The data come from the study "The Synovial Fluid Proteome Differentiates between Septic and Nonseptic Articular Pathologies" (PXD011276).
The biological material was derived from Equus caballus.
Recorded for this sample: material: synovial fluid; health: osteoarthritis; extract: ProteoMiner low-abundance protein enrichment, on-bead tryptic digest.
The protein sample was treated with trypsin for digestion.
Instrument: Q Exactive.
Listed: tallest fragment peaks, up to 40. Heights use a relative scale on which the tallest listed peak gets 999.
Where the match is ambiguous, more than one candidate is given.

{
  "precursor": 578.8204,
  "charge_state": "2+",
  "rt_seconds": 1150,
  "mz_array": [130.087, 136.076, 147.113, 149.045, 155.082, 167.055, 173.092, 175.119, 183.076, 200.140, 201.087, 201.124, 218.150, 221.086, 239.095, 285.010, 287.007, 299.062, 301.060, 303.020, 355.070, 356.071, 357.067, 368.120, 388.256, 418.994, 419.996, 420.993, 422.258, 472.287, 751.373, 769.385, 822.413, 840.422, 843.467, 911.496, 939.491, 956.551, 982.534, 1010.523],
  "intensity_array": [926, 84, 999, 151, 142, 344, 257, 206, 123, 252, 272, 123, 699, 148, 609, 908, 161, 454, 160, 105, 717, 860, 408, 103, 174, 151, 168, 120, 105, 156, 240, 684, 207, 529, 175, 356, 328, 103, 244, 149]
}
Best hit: Q[+0.9840]AISRPDAVAK (confidence 95%)
Error: +1.3 ppm; Matched intensity: 52%; Bonds covered: 6 of 10; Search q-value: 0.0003; Source protein: Ig mu chain C region (IGHM, A0A3Q2H908); Residues: 443-453; Species: Equus caballus; Stretches of unproven order: Q1-A2, S4-D7
Identified fragments: 147.11 is y1 | 130.09 is y1-NH3 | 218.15 is y2 | 769.39 is b7 | 840.42 is b8 | 911.50 is a9 | 939.49 is b9 | 201.09 is b2 | 173.09 is a2 | 200.14 is y2-H2O | 982.53 is a10 | 751.37 is b7-H2O | 822.41 is b8-H2O | 843.47 is y8 | 388.26 is y4 | 1010.52 is b10 | 183.08 is b2-H2O | 201.12 is y2-NH3 | 956.55 is y9